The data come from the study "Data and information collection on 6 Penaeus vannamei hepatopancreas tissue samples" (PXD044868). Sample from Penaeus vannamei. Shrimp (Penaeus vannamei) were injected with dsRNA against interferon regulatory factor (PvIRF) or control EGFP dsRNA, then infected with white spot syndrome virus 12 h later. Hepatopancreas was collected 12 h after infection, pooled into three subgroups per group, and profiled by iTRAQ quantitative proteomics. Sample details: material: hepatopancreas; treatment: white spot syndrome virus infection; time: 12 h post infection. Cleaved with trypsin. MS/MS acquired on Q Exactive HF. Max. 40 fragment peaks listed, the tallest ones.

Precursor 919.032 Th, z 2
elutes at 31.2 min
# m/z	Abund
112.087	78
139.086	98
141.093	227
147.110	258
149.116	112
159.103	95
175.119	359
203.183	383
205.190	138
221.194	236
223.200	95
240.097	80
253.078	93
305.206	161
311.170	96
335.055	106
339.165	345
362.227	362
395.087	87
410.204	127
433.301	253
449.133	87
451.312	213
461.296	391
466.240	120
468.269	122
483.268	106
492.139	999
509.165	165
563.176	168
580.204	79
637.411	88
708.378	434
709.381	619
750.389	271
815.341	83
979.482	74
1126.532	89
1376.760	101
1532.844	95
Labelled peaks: 451.312 is y1; 637.411 is y3; 1376.760 is y10; 362.227 is b1; 461.296 is b2; 433.301 is a2; 305.206 is intact tag
Putative peptide: [iTRAQ8plex]-GVPDNTVNVSVK[iTRAQ8plex] [0.50]
Measured neutral mass: 1836.049 Da